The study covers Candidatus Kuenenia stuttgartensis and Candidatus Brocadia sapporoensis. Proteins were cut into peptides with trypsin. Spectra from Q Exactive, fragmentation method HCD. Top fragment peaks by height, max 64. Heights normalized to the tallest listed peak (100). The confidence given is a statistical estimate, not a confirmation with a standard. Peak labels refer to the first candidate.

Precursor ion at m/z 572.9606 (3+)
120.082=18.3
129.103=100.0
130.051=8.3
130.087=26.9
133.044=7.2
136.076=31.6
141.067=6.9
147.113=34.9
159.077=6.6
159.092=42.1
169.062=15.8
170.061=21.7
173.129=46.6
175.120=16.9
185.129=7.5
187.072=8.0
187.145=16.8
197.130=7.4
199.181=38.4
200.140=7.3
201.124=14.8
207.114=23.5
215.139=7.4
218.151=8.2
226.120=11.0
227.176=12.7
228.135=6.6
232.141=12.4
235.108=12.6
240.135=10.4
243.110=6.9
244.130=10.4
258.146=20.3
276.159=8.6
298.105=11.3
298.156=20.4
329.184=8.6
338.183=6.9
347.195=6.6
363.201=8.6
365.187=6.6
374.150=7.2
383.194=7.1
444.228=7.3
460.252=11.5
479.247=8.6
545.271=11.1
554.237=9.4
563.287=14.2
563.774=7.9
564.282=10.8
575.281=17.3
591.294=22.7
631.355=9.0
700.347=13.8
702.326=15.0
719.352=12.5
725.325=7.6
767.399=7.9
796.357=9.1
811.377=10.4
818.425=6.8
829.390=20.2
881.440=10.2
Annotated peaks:
129.103,y1-H2O
130.087,y1-NH3
147.113,y1
159.077,a2
169.062,b2-H2O
187.072,b2
200.140,y2-H2O
201.124,y2-NH3
218.151,y2
298.105,b3-H2O
329.184,y3-NH3
374.150,int. QMN
460.252,y4
591.294,y5
702.326,y6-NH3
719.352,y6
767.399,b7-H2O
818.425,y7
881.440,b8-H2O
ID: EGEIDKLNVQMNQAK
Assignment confidence: almost certain, 99%
Modifications: none; Chemical formula: C71H121N21O26S; Calculated mass: 1715.8512 Da; Intensity explained: 35%; Cleavages seen: 7 of 14; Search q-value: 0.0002; Species: Kuenenia stuttgartiensis; Precursor neutral mass: 1715.860 Da